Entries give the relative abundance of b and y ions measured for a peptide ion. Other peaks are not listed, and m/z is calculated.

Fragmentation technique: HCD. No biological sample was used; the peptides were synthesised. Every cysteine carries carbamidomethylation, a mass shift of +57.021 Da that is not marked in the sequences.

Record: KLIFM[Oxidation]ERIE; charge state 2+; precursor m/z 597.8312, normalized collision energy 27
148.060 [147] [y1]
242.186 [393] [b2]
261.145 [49] [y2]
355.270 [426] [b3]
417.246 [115] [y3]
420.700 [49] [y6++]
467.763 [197] [b7++]
477.242 [82] [y7++]
502.339 [98] [b4]
524.305 [246] [b8++]
533.784 [49] [y8++]
546.288 [147] [y4]
649.374 [33] [b5]
693.324 [279] [y5]
778.417 [33] [b6]
840.392 [819] [y6]
953.476 [999] [y7]
1066.560 [541] [y8]

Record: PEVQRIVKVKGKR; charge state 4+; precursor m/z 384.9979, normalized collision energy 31
175.119 [241] [y1]
180.621 [12] [y3++]
227.103 [132] [b2]
244.669 [108] [y4++]
294.203 [108] [y5++]
303.214 [36] [y2]
305.669 [48] [b5++]
326.171 [24] [b3]
350.554 [24] [b9+++]
358.250 [60] [y6++]
360.235 [614] [y3]
362.211 [36] [b6++]
393.252 [96] [b10+++]
404.607 [60] [y10+++]
407.785 [24] [y7++]
411.745 [36] [b7++]
437.630 [518] [y11+++]
454.958 [36] [b12+++]
464.327 [24] [y8++]
475.793 [60] [b8++]
480.644 [999] [y12+++]
488.330 [470] [y4]
525.327 [24] [b9++]
542.377 [24] [y9++]
587.399 [180] [y5]
606.407 [96] [y10++]
610.331 [12] [b5]
655.941 [24] [y11++]
715.494 [84] [y6]
723.415 [12] [b6]
822.483 [36] [b7]

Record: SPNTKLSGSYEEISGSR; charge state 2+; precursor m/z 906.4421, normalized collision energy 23
319.172 [90] [y3]
400.183 [290] [b4]
406.204 [260] [y4]
519.289 [170] [y5]
528.278 [689] [b5]
641.362 [729] [b6]
648.331 [80] [y6]
706.854 [200] [y13++]
728.394 [500] [b7]
757.378 [200] [y14++]
777.374 [160] [y7]
785.415 [90] [b8]
814.400 [819] [y15++]
862.926 [100] [y16++]
872.447 [80] [b9]
940.437 [80] [y8]
1027.469 [90] [y9]
1084.491 [549] [y10]
1164.553 [150] [b11]
1171.523 [999] [y11]
1284.607 [909] [y12]
1293.596 [150] [b12]
1406.680 [70] [b13]
1412.702 [200] [y13]

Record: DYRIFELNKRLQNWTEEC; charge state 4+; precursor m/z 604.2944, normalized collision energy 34
179.048 [999] [y1]
308.091 [30] [y2]
412.701 [10] [b6++]
435.199 [20] [b3]
548.283 [30] [b4]
564.306 [20] [b13+++]
626.332 [30] [b14+++]
660.015 [30] [b15+++]
668.362 [30] [b10++]
695.351 [20] [b5]
703.029 [20] [b16+++]
788.933 [50] [b12++]
824.394 [50] [b6]
845.955 [60] [b13++]
937.478 [10] [b7]
938.995 [40] [b14++]
989.518 [20] [b15++]
1054.040 [40] [b16++]

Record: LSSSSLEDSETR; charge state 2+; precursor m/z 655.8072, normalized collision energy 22
175.119 [60] [y1]
201.123 [509] [b2]
276.167 [170] [y2]
288.155 [60] [b3]
375.187 [120] [b4]
405.209 [70] [y3]
462.219 [130] [b5]
468.717 [60] [y8++]
492.241 [210] [y4]
512.233 [40] [y9++]
555.749 [669] [y10++]
575.304 [170] [b6]
599.265 [290] [y11++]
607.268 [509] [y5]
704.346 [100] [b7]
736.311 [999] [y6]
819.373 [80] [b8]
849.395 [579] [y7]
906.405 [20] [b9]
936.427 [559] [y8]
1023.459 [370] [y9]
1035.448 [40] [b10]
1110.491 [779] [y10]
1136.495 [20] [b11]
1197.523 [270] [y11]

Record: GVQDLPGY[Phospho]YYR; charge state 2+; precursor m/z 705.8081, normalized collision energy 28
157.097 [30] [b2]
175.119 [30] [y1]
285.156 [50] [b3]
400.183 [120] [b4]
449.678 [110] [y6++]
501.246 [20] [y3]
506.220 [10] [y7++]
513.267 [70] [b5]
801.297 [60] [y5]
898.349 [999] [y6]
1011.434 [90] [y7]
1126.460 [130] [y8]

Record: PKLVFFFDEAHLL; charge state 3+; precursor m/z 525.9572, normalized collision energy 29
132.102 [30] [y1]
226.155 [130] [b2]
245.186 [50] [y2]
293.192 [50] [b5++]
339.239 [70] [b3]
349.179 [50] [y6++]
366.726 [90] [b6++]
382.245 [250] [y3]
422.714 [210] [y7++]
438.307 [120] [b4]
440.260 [10] [b7++]
453.282 [230] [y4]
496.248 [40] [y8++]
497.773 [80] [b8++]
582.325 [290] [y5]
585.376 [500] [b5]
666.343 [50] [b11++]
697.352 [999] [y6]
732.444 [619] [b6]
739.906 [10] [y12++]
844.420 [549] [y7]
879.513 [30] [b7]
991.488 [80] [y8]
994.540 [10] [b8]
1194.619 [10] [b10]

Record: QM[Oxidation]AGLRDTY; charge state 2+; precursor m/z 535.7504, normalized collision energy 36
182.081 [120] [y1]
276.101 [30] [b2]
283.129 [30] [y2]
362.685 [10] [y6++]
394.690 [10] [b7++]
445.213 [70] [b8++]
554.257 [120] [y4]
667.341 [90] [y5]
724.362 [440] [y6]
795.400 [999] [y7]
942.435 [20] [y8]